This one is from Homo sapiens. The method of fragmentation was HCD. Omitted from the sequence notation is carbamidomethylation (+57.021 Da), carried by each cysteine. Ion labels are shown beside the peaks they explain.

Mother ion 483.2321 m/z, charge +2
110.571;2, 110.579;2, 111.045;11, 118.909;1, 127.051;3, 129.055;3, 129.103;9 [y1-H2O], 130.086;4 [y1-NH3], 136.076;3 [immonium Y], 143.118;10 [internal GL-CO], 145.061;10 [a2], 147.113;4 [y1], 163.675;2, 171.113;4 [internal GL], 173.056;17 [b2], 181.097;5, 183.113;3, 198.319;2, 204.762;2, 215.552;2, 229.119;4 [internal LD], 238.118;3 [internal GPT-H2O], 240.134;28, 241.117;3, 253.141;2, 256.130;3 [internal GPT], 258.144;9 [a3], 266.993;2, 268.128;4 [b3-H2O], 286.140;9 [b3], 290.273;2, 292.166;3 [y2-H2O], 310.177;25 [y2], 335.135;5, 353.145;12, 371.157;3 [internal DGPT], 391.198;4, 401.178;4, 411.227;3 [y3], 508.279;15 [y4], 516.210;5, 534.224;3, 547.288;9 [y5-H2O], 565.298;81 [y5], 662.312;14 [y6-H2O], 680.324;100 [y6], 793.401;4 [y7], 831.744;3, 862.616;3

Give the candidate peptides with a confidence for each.
DGLDGPTYK, 99%

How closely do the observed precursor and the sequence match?
Referenced to the computed m/z of 483.2324, the error is -0.5 ppm.

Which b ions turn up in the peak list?
b2 and b3.